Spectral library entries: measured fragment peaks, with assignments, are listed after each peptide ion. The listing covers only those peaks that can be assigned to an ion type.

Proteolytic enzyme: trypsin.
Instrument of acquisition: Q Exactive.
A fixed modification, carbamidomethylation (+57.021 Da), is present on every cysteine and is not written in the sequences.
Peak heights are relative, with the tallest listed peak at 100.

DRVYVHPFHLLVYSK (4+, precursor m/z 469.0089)
110.071 100 <imm. H>, 120.081 11 <imm. F>, 129.102 34 <y1-H2O>, 130.086 15 <y1-NH3>, 136.076 46 <imm. Y>,
147.112 18 <y1>, 199.107 11 <y3(2+)>, 216.134 12 <y2-H2O>, 234.145 58 <y2>, 382.186 13 <internal HPF>,
397.207 30 <y3>, 496.278 24 <y4>, 507.763 18 <b8(2+)>, 534.268 26 <b4>, 576.290 73 <b9(2+)>,
605.340 27 <a5>, 609.359 16 <y5>, 632.834 33 <b10(2+)>, 633.336 34 <b5>, 770.396 33 <b6>,
986.517 14 <a8>, 1014.518 18 <b8>
Match probability: 99%